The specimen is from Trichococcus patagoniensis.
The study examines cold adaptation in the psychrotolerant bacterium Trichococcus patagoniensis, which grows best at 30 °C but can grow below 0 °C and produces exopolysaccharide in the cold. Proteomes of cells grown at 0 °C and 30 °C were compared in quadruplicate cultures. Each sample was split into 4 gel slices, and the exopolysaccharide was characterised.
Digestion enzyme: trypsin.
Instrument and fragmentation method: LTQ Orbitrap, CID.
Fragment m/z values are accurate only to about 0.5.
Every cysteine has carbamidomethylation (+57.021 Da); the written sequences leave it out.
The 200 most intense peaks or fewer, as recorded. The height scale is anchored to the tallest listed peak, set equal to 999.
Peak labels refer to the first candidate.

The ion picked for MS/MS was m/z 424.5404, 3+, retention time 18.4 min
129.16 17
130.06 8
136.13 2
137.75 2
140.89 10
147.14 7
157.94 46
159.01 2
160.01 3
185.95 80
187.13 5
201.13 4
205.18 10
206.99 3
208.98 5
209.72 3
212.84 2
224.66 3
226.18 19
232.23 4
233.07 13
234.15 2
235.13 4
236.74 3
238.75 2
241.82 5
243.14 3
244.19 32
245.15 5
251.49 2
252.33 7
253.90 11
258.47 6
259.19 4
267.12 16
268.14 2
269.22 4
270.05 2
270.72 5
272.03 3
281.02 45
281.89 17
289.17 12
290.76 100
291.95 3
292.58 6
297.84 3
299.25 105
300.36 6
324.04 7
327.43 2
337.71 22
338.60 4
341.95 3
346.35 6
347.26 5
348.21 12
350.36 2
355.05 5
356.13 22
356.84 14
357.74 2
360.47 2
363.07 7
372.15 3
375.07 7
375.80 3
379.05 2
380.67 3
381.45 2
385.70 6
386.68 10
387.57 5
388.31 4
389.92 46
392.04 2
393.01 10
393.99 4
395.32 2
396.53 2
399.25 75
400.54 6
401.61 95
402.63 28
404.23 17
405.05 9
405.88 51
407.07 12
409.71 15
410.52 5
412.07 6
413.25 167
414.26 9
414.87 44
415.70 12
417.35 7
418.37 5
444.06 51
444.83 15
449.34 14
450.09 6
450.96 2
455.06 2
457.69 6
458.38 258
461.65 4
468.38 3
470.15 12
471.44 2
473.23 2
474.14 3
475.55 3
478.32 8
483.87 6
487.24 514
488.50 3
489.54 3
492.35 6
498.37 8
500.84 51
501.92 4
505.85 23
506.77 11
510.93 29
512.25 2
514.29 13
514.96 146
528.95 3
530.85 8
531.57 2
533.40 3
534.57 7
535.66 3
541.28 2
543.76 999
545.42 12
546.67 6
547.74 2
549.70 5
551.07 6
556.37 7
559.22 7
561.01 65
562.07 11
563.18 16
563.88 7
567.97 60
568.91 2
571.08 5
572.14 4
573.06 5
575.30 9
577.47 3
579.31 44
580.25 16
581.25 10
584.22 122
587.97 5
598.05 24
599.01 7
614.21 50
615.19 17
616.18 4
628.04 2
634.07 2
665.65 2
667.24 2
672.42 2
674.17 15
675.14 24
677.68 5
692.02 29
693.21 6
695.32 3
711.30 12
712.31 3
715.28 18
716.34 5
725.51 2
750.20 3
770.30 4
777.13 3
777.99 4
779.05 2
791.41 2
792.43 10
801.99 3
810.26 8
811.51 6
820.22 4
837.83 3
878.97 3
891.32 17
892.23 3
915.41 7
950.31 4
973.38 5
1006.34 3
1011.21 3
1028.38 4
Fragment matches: [(290.76, "y5(2+)"), (405.88, "y7(2+)"), (487.24, "y8(2+)"), (543.76, "y9(2+)"), (579.31, "y10(2+)"), (185.95, "b2"), (299.25, "b3"), (692.02, "b6"), (399.25, "y4-18"), (281.02, "b3-18"), (444.06, "b4-18"), (675.14, "b6-17"), (337.71, "b6-18(2+)"), (693.21, "b6 M+1")]
First choice: NALYDDYKGGR 99%
Molecular formula: C55H82N16O19 | Precursor error: +4.0 ppm | Backbone bonds with an ion: 5 of 10 | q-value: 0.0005 | From protein: DNA polymerase I (polA, A0A2T5IQV1) | Protein's organism: Trichococcus patagoniensis | Observed mass: 1270.599 Da | Stretches of unproven order: Y7-R11